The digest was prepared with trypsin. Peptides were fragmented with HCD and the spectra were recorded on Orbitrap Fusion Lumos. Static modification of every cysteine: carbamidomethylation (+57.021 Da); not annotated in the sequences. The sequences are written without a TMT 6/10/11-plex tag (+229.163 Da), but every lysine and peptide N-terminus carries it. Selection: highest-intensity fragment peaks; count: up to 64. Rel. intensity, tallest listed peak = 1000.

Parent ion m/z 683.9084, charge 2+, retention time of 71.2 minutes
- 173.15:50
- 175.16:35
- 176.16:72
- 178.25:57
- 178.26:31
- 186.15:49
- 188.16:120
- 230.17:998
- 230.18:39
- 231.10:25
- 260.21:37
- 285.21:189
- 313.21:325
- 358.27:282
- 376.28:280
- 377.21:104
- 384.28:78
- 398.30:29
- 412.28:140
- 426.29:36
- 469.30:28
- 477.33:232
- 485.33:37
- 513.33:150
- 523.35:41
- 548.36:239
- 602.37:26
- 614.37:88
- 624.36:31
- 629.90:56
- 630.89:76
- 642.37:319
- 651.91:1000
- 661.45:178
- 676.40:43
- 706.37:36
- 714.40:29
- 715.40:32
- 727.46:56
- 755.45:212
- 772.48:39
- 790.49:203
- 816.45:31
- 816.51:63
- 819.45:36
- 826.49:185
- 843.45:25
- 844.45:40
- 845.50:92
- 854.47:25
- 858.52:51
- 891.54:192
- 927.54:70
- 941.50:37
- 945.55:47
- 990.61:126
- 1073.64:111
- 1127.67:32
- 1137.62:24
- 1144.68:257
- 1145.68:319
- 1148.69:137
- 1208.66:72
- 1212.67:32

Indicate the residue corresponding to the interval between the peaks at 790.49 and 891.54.
The interval measures 101.05 and matches threonine (T), residue mass 101.05.

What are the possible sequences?
M[Oxidation]VTELATK, 99%

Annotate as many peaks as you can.
230.17  intact tag
358.27  y(1)-H2O
376.28  y(1)
377.21  b(1)
412.28  b(2)-CH4SO
477.33  y(2)
513.33  b(3)-CH4SO
548.36  y(3)
642.37  b(4)-CH4SO
651.91  prec-CH4SO(2+)
661.45  y(4)
706.37  b(4)
755.45  b(5)-CH4SO
772.48  y(5)-H2O
790.49  y(5)
819.45  b(5)
826.49  b(6)-CH4SO
891.54  y(6)
927.54  b(7)-CH4SO
990.61  y(7)

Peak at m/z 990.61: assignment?
The m/z 990.61 peak is y(7), meaning the last 7 residues (VTELATK), charge 1+.

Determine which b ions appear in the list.
b1, b4 and b5.